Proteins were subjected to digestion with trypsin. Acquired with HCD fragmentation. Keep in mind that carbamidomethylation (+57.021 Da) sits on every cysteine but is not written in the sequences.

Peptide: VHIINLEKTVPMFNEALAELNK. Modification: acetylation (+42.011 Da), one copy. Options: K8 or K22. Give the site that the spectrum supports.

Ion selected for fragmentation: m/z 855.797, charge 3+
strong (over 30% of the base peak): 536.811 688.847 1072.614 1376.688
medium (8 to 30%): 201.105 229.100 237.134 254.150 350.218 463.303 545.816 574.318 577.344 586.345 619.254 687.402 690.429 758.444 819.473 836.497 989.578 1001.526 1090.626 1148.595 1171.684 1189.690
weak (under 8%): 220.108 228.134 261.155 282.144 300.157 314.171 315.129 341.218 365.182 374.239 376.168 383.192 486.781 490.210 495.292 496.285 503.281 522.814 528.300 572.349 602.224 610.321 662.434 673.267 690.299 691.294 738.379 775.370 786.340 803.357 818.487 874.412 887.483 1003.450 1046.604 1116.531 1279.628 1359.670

K8, not K22, is consistent with y12++ at 688.847, b9+ at 1090.626 and y12+ at 1376.688. Position of the modification: K8. Written out: VHIINLEK[Acetyl]TVPMFNEALAELNK.

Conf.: probable
Identified fragments: 1376.688 y12+, 688.847 y12++, 1072.614 b9-H2O+, 536.811 b9-H2O++, 819.473 b7+, 350.218 b3+, 237.134 b2+, 690.429 b6+, 1171.684 b10-H2O+, 577.344 b5+, 1090.626 b9+, 989.578 b8+, 545.816 b9++, 1148.595 y10+, 1189.690 b10+, 229.100 internal PM, 586.345 b10-H2O++, 574.318 y5+, 201.105 internal PM-CO, 758.444 y7+, 1001.526 y9+, 463.303 b4+, 687.402 y6+, 619.254 internal PMFNE, 503.281 y4+, 495.292 b8++, 261.155 y2+, 490.210 internal PMFN, 887.483 y8+, 374.239 y3+, 1359.670 y12-NH3+, 376.168 internal PMF, 315.129 internal NEA, 1279.628 y11+, 282.144 internal EK[Acetyl]-H2O, 228.134 internal IN, 300.157 internal EK[Acetyl], 738.379 y13++, 662.434 a6+, 486.781 b8-NH3++, 314.171 internal EAL, 341.218 internal IIN